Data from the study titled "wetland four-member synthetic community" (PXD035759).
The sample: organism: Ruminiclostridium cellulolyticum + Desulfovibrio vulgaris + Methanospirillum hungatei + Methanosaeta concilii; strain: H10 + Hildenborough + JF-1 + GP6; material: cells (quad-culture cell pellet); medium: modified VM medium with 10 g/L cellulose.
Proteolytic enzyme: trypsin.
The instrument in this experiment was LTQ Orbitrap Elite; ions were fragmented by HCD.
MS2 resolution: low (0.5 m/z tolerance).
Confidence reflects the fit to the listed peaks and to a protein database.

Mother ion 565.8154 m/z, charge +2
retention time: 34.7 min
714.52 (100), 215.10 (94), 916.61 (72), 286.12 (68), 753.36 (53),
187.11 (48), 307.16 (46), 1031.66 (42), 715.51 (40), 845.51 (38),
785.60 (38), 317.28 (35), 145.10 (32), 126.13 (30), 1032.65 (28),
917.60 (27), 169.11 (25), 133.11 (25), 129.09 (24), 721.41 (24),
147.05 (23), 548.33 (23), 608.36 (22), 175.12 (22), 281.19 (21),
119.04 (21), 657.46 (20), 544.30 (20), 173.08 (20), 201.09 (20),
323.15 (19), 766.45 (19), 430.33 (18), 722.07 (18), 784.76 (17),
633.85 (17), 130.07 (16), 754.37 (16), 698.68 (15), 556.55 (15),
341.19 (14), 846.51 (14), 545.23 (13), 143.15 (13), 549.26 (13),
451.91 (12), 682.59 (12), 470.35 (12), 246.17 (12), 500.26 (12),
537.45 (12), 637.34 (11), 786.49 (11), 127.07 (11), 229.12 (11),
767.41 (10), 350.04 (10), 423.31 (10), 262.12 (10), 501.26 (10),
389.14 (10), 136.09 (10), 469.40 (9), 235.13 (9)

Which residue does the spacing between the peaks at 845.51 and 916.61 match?
Peak-to-peak difference 71.10; matches alanine (A), residue mass 71.04.

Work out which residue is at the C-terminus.
The residue is lysine (K).

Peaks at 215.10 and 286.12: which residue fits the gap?
The residue mass of alanine (A) is 71.04, which matches the gap of 71.02.

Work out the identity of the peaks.
y1-H2O (129.09), y1 (147.05), a2 (187.11), b2 (215.10), y2 (246.17), b3 (286.12), y3 (317.28), a4 (389.14), y8++ (423.31), y4 (430.33), y6 (657.46), y7 (714.52), y7 M+1 (715.51), y8 (845.51), y8 M+1 (846.51), y9 (916.61), y9 M+1 (917.60), y10 (1031.66), y10 M+1 (1032.65)

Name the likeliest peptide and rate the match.
VDAMGNLIAVK - 99%

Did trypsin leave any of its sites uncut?
There are none.

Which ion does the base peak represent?
Identity of m/z 714.52: y7 - the last 7 residues (GNLIAVK), charge 1+.

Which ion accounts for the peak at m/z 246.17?
The peak at m/z 246.17 is the ion y2, which here means the last 2 residues (VK), charge 1+.